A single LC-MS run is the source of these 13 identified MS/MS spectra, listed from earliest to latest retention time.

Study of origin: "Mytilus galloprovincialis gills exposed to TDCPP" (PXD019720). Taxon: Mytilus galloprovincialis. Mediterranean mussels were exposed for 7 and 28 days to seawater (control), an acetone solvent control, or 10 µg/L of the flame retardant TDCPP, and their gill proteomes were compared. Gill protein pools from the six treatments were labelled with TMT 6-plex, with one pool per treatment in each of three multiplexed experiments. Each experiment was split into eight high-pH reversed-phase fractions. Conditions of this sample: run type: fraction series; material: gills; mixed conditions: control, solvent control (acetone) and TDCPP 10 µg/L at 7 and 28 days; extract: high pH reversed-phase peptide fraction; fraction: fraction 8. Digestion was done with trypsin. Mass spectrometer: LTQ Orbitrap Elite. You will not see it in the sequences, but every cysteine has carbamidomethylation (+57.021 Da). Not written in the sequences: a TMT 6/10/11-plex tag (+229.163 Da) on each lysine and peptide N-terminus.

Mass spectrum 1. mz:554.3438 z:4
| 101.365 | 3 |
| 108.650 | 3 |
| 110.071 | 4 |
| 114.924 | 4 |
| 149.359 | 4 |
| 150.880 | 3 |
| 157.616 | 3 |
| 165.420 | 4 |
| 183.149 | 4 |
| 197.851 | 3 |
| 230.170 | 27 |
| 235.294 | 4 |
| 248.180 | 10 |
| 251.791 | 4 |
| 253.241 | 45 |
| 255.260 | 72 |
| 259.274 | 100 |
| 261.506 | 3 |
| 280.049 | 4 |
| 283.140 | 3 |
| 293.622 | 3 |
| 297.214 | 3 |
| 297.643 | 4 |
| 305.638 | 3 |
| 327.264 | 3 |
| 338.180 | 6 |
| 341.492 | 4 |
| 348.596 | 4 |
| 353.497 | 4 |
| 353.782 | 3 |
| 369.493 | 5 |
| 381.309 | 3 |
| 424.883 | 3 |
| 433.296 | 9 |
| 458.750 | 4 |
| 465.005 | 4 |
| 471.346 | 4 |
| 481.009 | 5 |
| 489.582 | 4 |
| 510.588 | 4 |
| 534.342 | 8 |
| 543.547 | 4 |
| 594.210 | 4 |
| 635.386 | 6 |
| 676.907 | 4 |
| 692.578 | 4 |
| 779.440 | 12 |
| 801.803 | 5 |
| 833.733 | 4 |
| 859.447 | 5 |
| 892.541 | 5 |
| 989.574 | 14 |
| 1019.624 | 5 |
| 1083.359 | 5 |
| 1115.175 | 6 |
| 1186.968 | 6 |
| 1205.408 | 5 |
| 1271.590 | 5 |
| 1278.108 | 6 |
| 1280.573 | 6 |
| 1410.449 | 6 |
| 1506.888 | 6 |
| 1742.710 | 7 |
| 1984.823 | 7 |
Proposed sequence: GNIKPTRPIGSTTGK [0.90]
Mass error: -0.2 ppm; Bond coverage: 6 of 14; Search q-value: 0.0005; Source protein: VWFA domain-containing protein (MGAL_10B039112, A0A8B6H052); Measured neutral mass: 2213.346 Da
Peak annotations: 230.17 -> tag ion, 433.30 -> y2, 534.34 -> y3, 635.39 -> y4, 779.44 -> y6, 892.54 -> y7, 989.57 -> y8

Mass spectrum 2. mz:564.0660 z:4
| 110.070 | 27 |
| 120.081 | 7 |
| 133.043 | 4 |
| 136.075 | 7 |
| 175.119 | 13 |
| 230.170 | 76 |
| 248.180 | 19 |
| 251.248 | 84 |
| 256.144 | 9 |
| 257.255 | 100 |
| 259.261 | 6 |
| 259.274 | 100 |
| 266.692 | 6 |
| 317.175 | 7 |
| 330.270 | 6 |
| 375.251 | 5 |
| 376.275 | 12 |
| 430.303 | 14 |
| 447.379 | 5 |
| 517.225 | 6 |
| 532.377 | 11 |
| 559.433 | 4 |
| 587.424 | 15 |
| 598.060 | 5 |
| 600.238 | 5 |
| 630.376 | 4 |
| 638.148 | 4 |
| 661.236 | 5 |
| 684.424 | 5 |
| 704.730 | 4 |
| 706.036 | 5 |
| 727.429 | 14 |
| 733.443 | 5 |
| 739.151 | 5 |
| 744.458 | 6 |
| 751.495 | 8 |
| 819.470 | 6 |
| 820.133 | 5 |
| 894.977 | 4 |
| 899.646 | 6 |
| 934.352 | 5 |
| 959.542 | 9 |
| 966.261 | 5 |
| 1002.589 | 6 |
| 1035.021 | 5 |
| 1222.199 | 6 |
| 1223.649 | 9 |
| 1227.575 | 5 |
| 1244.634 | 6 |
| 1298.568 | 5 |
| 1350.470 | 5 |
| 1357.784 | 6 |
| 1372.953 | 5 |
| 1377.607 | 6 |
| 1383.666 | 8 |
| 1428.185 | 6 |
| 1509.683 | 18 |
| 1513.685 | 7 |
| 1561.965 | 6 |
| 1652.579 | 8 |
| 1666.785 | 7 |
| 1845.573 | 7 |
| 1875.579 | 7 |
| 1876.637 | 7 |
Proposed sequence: KPWCYTTNPDKR [0.90]
Mass error: +0.2 ppm; Bond coverage: 7 of 11; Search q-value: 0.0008; Source protein: Metalloendopeptidase (MGAL_10B021822, A0A8B6HR08); Measured neutral mass: 2252.235 Da
Peak annotations: 133.04 -> imm C(cam), 136.08 -> imm Y, 175.12 -> y1, 230.17 -> tag ion, 266.69 -> y2++, 532.38 -> y2, 559.43 -> a1, 587.42 -> b1, 630.38 -> y3-NH3, 727.43 -> y4-NH3, 744.46 -> y4, 959.54 -> y6, 1223.65 -> y8, 1383.67 -> y9

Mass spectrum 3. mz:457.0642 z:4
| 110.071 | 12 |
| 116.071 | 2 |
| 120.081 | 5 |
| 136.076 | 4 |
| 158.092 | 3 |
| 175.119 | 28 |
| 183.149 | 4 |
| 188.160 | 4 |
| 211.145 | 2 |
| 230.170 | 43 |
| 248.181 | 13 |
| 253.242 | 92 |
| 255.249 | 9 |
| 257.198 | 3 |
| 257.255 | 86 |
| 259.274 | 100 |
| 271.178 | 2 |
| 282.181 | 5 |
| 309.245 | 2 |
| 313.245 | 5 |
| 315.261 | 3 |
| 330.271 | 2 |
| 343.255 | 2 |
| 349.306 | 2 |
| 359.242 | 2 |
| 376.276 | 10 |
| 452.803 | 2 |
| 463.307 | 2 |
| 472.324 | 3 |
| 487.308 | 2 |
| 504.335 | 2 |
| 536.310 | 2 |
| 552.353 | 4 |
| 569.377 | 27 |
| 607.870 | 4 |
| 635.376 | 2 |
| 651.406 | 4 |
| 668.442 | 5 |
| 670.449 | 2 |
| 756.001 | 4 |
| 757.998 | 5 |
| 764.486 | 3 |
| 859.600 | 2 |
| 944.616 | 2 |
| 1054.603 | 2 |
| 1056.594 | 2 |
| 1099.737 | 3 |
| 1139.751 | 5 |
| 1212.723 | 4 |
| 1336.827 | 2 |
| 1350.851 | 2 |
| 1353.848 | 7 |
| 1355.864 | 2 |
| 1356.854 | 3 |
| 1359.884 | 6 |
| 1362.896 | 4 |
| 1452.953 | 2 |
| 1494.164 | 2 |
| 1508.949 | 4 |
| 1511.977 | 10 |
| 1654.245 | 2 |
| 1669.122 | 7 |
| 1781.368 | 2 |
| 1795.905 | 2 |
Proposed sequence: KVNKVPLAIR [0.90]
Mass error: -0.3 ppm; Bond coverage: 6 of 9; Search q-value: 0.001; Measured neutral mass: 1824.228 Da
Peak annotations: 158.09 -> y1-NH3, 175.12 -> y1, 230.17 -> tag ion, 271.18 -> y2-NH3, 359.24 -> y3, 452.80 -> parent-NH3++++, 472.32 -> y4, 552.35 -> y5-NH3, 569.38 -> y5, 668.44 -> y6, 1139.75 -> y8

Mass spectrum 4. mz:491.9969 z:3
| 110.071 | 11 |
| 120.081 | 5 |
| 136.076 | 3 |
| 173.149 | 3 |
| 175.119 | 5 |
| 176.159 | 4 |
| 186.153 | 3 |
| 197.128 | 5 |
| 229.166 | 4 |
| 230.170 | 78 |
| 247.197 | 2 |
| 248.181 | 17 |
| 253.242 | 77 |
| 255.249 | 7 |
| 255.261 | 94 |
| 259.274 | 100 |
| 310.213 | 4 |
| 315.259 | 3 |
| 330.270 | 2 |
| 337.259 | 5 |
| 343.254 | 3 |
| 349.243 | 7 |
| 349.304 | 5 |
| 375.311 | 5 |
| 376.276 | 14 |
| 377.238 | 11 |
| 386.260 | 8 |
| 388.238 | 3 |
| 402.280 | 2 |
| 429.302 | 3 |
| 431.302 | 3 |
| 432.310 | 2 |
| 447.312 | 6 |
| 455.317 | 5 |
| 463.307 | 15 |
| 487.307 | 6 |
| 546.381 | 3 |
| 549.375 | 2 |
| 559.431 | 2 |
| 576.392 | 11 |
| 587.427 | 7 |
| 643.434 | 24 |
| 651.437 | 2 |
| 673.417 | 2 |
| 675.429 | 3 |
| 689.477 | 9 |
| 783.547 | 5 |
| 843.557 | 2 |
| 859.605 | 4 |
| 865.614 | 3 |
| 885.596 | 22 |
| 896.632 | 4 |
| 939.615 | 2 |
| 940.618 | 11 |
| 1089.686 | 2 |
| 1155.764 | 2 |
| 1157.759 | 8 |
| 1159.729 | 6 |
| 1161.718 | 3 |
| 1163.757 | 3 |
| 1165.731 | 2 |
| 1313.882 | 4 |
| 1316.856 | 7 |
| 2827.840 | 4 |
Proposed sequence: FPKPVAK [0.90]
Mass error: +0.1 ppm; Bond coverage: 5 of 6; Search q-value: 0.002; Source protein: SH2 domain-containing protein (MGAL_10B042320, A0A8B6F025); Measured neutral mass: 1472.969 Da
Peak annotations: 120.08 -> imm F, 230.17 -> tag ion, 349.24 -> a1, 376.28 -> y1, 377.24 -> b1, 429.30 -> y2-H2O, 447.31 -> y2, 546.38 -> y3, 549.38 -> y6++, 643.43 -> y4

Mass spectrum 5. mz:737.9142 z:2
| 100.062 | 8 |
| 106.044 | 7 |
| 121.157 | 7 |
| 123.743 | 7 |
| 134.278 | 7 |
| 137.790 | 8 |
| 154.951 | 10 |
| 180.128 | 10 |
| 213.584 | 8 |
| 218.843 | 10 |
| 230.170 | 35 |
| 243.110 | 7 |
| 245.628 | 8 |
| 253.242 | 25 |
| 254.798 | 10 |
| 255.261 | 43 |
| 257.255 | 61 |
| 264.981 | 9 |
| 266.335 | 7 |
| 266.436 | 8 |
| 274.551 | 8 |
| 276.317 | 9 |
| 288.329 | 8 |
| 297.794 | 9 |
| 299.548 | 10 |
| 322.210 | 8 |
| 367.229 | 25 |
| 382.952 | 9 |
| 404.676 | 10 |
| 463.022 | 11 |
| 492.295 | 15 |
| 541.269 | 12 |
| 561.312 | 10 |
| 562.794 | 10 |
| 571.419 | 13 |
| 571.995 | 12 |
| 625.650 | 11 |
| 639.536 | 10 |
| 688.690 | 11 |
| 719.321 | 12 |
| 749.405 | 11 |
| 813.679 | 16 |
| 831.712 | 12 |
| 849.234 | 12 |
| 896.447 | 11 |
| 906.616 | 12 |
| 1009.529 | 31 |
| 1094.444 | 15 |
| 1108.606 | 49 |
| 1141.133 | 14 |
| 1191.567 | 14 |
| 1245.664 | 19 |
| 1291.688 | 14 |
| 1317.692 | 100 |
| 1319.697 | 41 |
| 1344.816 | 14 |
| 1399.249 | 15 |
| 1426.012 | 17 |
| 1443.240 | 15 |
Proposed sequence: HVLSSTEGIFR [0.90]
Mass error: -0.3 ppm; Bond coverage: 4 of 10; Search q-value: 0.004; Source protein: Beta/gamma crystallin 'Greek key' domain-containing protein (MGAL_10B016810, A0A8B6BM26); Measured neutral mass: 1473.814 Da
Peak annotations: 230.17 -> tag ion, 367.23 -> b1, 492.30 -> y4, 896.45 -> y8, 1009.53 -> y9, 1108.61 -> y10

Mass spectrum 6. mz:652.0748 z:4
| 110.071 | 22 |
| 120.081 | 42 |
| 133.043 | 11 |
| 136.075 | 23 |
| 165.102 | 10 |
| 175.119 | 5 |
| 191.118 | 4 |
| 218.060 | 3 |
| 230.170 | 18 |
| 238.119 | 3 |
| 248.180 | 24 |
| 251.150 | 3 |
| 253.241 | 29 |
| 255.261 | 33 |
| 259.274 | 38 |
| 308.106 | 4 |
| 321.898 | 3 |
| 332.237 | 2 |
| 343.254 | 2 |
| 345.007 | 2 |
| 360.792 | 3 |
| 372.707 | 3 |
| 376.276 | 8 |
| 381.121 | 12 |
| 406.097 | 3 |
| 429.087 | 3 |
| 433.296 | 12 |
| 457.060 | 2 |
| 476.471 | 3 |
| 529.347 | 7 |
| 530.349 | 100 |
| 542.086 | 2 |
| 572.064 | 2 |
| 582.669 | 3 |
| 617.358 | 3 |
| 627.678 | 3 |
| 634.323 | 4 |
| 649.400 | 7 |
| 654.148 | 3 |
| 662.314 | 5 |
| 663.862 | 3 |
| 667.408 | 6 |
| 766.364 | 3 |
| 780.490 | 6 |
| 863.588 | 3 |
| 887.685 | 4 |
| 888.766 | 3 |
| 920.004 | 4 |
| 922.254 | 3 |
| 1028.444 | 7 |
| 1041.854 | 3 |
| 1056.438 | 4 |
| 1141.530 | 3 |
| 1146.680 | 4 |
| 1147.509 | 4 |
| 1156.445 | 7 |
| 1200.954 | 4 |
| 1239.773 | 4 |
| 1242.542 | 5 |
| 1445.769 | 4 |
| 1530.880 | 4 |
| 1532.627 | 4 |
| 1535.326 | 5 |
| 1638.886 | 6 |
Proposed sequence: FCGSAGCSLYGCYLLHPGK [0.90]
Mass error: +0.3 ppm; Bond coverage: 6 of 18; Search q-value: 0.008; Measured neutral mass: 2604.270 Da
Peak annotations: 110.07 -> imm H, 120.08 -> imm F, 133.04 -> imm C(cam), 136.08 -> imm Y, 230.17 -> tag ion, 376.28 -> y1, 381.12 -> internal-YGC, 433.30 -> y2, 530.35 -> y3, 649.40 -> y4-H2O, 667.41 -> y4, 780.49 -> y5, 1028.44 -> a8, 1056.44 -> b8

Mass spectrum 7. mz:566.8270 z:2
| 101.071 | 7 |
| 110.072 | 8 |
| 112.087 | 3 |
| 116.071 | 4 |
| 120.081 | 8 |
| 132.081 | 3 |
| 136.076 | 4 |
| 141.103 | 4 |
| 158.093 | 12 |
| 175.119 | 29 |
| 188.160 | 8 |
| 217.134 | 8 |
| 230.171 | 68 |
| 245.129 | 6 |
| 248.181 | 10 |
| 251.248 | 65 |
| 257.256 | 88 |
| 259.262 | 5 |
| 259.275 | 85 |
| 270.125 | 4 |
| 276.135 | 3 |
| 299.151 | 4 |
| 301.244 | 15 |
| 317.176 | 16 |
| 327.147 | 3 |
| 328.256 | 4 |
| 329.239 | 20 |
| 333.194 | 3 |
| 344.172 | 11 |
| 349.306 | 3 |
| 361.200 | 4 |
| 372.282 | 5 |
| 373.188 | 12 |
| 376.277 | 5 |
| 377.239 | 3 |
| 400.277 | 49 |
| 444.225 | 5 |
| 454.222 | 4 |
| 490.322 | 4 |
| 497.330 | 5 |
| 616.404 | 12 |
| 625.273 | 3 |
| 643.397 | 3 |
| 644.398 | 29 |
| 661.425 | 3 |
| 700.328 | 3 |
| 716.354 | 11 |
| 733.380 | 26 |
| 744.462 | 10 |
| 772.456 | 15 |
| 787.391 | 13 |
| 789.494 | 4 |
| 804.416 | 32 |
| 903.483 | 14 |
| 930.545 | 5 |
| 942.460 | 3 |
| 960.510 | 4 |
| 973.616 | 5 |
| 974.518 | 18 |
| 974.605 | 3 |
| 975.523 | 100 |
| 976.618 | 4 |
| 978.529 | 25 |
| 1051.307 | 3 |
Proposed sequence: VAPFQWR [0.99]
Mass error: +0.2 ppm; Bond coverage: 6 of 6; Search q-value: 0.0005; Source protein: Bifunctional polynucleotide phosphatase/kinase (MGAL_10B068040, A0A8B6GZQ1); Measured neutral mass: 1131.639 Da
Peak annotations: 101.07 -> imm Q, 112.09 -> imm R-NH3, 120.08 -> imm F, 158.09 -> y1-NH3, 175.12 -> y1, 230.17 -> tag ion, 301.24 -> a1, 329.24 -> b1, 344.17 -> y2-NH3, 361.20 -> y2, 372.28 -> a2, 373.19 -> internal-PFQ, 400.28 -> b2, 444.23 -> internal-APFQ, 497.33 -> b3, 616.40 -> a4, 644.40 -> b4, 716.35 -> y5-NH3, 733.38 -> y5, 744.46 -> a5, 772.46 -> b5, 787.39 -> y6-NH3, 804.42 -> y6

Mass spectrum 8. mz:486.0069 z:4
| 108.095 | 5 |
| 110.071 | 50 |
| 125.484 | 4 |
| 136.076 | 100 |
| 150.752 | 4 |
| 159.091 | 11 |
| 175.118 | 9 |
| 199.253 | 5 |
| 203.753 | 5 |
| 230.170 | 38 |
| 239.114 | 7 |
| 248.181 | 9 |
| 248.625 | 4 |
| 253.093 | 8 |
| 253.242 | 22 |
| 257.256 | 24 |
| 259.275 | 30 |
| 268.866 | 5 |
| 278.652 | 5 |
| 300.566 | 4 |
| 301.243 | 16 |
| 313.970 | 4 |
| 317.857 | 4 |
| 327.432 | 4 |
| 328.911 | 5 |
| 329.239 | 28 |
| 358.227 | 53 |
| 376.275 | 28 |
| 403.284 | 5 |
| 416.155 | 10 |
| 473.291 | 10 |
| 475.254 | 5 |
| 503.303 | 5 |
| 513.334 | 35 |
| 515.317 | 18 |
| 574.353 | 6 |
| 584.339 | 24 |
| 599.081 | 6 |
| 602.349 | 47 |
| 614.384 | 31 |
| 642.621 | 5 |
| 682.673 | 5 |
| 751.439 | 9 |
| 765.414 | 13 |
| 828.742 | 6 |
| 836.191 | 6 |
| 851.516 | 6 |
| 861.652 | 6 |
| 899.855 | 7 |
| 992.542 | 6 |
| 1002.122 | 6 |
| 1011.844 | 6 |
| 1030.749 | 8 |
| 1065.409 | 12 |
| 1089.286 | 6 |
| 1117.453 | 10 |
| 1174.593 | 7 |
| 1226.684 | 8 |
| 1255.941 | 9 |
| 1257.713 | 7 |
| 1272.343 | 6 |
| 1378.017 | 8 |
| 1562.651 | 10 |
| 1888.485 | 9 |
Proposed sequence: VWSYFYDHTHK [0.99]
Mass error: -0.1 ppm; Bond coverage: 8 of 10; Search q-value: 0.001; Source protein: Uncharacterized protein (MGAL_10B001315, A0A8B6D1V3); Measured neutral mass: 1939.998 Da
Peak annotations: 110.07 -> imm H, 136.08 -> imm Y, 159.09 -> imm W, 230.17 -> tag ion, 239.11 -> internal-HT, 253.09 -> internal-DH, 301.24 -> a1, 329.24 -> b1, 376.28 -> y1, 416.16 -> internal-YDH, 513.33 -> y2, 515.32 -> b2, 574.35 -> a3, 584.34 -> b3-H2O, 602.35 -> b3, 614.38 -> y3, 751.44 -> y4, 765.41 -> b4

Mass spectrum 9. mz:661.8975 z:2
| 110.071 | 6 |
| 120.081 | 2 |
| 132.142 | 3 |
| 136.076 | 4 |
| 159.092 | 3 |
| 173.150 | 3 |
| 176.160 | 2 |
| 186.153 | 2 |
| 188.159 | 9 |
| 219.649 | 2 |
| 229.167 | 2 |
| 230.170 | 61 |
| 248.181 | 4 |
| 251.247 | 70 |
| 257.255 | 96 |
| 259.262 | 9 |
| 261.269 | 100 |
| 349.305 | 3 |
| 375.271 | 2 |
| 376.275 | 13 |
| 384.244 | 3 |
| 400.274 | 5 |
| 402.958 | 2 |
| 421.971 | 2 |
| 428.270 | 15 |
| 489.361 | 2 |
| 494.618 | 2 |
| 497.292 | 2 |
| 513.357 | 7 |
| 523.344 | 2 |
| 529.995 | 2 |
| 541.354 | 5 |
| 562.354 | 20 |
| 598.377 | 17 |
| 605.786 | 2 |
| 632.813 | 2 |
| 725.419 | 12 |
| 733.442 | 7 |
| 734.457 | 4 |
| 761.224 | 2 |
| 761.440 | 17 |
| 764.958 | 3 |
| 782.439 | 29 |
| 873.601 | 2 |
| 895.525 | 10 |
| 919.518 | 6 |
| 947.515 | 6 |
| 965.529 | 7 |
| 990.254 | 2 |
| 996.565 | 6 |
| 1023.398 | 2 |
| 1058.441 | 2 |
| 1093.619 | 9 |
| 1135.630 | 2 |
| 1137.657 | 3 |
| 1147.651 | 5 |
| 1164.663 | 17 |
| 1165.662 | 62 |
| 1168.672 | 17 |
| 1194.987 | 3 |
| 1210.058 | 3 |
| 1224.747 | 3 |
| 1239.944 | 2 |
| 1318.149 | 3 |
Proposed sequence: PTLGYWK [0.99]
Mass error: +0.3 ppm; Bond coverage: 6 of 6; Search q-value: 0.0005; Source protein: glutathione transferase (MGAL_10B052408, A0A8B6CC47); Measured neutral mass: 1321.780 Da
Peak annotations: 136.08 -> imm Y, 159.09 -> imm W, 230.17 -> tag ion, 376.28 -> y1, 400.27 -> a2, 428.27 -> b2, 513.36 -> a3, 523.34 -> b3-H2O, 541.35 -> b3, 562.35 -> y2, 598.38 -> b4, 725.42 -> y3, 733.44 -> a5, 761.44 -> b5, 782.44 -> y4, 895.53 -> y5, 919.52 -> a6, 947.52 -> b6, 996.57 -> y6

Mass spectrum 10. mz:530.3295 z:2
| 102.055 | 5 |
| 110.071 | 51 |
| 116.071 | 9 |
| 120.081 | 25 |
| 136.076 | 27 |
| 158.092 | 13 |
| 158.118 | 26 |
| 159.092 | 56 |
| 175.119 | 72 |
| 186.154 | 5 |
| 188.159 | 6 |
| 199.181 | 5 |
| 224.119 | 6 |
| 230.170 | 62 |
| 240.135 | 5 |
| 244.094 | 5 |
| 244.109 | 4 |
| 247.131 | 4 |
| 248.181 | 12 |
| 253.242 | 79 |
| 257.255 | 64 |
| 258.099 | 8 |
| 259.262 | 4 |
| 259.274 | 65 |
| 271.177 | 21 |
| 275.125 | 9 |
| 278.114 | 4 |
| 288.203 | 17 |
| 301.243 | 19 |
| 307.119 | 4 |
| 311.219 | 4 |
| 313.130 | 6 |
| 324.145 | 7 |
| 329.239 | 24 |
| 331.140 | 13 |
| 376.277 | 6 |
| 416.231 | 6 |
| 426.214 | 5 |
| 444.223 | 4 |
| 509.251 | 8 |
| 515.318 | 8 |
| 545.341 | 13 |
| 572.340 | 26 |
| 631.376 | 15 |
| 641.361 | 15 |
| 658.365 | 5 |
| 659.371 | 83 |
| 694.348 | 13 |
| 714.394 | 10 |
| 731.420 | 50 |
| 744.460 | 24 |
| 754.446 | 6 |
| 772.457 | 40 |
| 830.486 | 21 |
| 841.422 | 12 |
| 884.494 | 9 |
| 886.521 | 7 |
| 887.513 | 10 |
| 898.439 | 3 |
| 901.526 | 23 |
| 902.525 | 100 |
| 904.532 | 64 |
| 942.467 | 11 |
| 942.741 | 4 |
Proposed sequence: VWGSLIR [0.99]
Mass error: +0.5 ppm; Bond coverage: 6 of 6; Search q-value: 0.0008; Measured neutral mass: 1058.644 Da
Peak annotations: 158.09 -> y1-NH3, 159.09 -> imm W, 175.12 -> y1, 230.17 -> tag ion, 271.18 -> y2-NH3, 288.20 -> y2, 301.24 -> a1, 313.13 -> internal-WGS-H2O, 329.24 -> b1, 331.14 -> internal-WGS, 444.22 -> internal-WGSL, 515.32 -> b2, 545.34 -> y5, 572.34 -> b3, 631.38 -> a4, 641.36 -> b4-H2O, 659.37 -> b4, 714.39 -> y6-NH3, 731.42 -> y6, 744.46 -> a5, 754.45 -> b5-H2O, 772.46 -> b5

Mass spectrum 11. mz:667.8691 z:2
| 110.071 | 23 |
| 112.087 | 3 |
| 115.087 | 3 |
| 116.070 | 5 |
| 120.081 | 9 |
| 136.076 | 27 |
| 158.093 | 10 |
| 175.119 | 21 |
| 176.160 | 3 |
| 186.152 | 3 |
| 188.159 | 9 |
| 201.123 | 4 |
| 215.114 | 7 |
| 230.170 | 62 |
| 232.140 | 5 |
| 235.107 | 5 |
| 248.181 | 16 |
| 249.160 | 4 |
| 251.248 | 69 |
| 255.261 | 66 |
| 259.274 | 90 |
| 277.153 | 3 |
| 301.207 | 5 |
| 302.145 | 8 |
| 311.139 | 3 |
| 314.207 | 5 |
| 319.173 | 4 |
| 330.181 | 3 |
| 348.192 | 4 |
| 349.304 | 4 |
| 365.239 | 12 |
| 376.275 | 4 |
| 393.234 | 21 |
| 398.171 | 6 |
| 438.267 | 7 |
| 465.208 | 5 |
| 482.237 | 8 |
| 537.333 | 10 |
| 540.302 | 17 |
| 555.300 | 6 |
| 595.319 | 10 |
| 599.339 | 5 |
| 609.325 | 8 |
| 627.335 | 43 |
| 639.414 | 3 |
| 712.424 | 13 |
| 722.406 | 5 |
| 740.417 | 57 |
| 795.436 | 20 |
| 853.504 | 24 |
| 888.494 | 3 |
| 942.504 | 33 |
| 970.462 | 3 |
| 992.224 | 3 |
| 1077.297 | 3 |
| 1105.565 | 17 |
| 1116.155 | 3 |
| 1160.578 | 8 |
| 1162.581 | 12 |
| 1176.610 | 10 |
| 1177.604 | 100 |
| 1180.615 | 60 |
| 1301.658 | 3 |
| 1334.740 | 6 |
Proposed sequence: YFSIIYSGR [0.99]
Mass error: +0.2 ppm; Bond coverage: 8 of 8; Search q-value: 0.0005; Measured neutral mass: 1333.724 Da
Peak annotations: 112.09 -> imm R-NH3, 120.08 -> imm F, 136.08 -> imm Y, 158.09 -> y1-NH3, 175.12 -> y1, 215.11 -> y2-NH3, 230.17 -> tag ion, 232.14 -> y2, 302.15 -> y3-NH3, 314.21 -> internal-SII, 319.17 -> y3, 330.18 -> internal-FSI-H2O, 348.19 -> internal-FSI, 365.24 -> a1, 393.23 -> b1, 465.21 -> y4-NH3, 482.24 -> y4, 540.30 -> b2, 595.32 -> y5, 599.34 -> a3, 609.33 -> b3-H2O, 627.34 -> b3, 712.42 -> a4, 722.41 -> b4-H2O, 740.42 -> b4, 795.44 -> y7, 853.50 -> b5, 942.50 -> y8

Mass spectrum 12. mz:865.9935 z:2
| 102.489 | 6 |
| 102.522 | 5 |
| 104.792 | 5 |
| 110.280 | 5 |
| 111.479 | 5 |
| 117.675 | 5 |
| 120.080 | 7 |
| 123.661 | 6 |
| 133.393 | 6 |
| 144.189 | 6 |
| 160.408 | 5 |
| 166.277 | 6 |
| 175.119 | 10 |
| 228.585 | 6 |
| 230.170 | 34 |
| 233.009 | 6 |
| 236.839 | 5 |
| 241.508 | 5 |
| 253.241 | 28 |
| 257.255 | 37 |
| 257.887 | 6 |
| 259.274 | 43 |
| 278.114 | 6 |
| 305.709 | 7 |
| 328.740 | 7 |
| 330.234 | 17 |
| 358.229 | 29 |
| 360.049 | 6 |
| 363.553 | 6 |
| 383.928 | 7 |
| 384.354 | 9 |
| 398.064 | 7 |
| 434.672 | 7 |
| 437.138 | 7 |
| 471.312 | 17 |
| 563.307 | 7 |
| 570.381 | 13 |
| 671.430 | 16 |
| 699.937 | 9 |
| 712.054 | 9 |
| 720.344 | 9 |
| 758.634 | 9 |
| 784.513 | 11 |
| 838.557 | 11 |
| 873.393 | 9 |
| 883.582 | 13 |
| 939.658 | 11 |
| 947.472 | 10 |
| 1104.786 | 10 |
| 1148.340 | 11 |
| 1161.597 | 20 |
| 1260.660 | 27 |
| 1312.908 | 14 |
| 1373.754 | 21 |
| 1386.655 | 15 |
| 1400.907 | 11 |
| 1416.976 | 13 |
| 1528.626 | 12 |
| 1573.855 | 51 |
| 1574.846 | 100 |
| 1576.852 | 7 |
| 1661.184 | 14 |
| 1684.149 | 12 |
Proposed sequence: QIVTLVQGLGTGCR [0.99]
Mass error: +0.7 ppm; Bond coverage: 8 of 13; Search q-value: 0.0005; Source protein: Novel STAND NTPase 3 domain-containing protein (MGAL_10B011578, A0A8B6DXU5); Measured neutral mass: 1729.972 Da
Peak annotations: 175.12 -> y1, 230.17 -> tag ion, 330.23 -> a1, 358.23 -> b1, 471.31 -> b2, 570.38 -> b3, 671.43 -> b4, 720.34 -> y7, 784.51 -> b5, 883.58 -> b6, 947.47 -> y9, 1161.60 -> y11, 1260.66 -> y12, 1373.75 -> y13

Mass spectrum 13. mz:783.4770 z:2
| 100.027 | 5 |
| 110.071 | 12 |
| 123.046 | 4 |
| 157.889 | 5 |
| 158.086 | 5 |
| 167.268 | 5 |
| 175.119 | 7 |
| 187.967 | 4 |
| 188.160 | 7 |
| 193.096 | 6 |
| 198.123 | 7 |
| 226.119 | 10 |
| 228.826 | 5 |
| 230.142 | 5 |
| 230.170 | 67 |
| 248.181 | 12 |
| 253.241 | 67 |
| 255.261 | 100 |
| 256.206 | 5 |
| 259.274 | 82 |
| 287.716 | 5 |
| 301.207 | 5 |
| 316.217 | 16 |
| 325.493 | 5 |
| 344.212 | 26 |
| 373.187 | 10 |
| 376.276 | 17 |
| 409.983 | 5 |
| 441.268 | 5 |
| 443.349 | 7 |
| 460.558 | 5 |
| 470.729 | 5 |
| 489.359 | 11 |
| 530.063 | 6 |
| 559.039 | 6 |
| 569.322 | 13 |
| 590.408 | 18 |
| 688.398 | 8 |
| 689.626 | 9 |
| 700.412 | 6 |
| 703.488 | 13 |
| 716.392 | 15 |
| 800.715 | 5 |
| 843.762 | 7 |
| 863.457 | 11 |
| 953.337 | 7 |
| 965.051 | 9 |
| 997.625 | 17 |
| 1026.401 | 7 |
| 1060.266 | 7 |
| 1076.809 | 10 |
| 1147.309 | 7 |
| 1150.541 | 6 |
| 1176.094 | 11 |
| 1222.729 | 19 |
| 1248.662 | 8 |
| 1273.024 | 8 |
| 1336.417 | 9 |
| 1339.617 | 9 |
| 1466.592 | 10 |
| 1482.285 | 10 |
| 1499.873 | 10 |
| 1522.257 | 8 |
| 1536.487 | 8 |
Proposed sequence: NPQFFITLK [0.99]
Mass error: +0.7 ppm; Bond coverage: 8 of 8; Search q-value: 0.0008; Measured neutral mass: 1564.939 Da
Peak annotations: 230.17 -> tag ion, 316.22 -> a1, 344.21 -> b1, 373.19 -> internal-PQF, 376.28 -> y1, 441.27 -> b2, 489.36 -> y2, 569.32 -> b3, 590.41 -> y3, 688.40 -> a4, 703.49 -> y4, 716.39 -> b4, 863.46 -> b5, 997.63 -> y6, 1222.73 -> y8